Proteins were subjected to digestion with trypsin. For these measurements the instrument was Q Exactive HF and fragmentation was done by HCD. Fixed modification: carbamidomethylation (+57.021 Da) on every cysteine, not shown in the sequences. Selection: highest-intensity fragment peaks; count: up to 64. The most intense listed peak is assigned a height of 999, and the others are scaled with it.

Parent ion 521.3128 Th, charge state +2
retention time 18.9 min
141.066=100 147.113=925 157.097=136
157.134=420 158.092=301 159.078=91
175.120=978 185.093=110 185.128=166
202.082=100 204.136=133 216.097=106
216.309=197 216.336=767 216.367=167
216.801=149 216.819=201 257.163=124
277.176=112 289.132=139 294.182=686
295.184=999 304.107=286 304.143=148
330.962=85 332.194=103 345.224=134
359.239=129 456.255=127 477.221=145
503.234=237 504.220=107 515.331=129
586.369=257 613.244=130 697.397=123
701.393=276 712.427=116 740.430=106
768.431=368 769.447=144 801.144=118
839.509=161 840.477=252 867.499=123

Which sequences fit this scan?
ALRDAGLAVR
Certainty: very high

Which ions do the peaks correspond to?
175.120 y1
345.224 y3
515.331 y5
586.369 y6
701.393 y7
185.128 b2
456.255 b4
697.397 b7
768.431 b8
867.499 b9
158.092 y1-17
257.163 y2-17
840.477 y8-17
157.134 a2
839.509 a9

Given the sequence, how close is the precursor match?
Taking 521.3118 as the calculated m/z, the error equals +1.9 ppm.

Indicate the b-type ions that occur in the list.
b2, b4, b7, b8 and b9.

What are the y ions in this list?
y1, y3, y5, y6 and y7.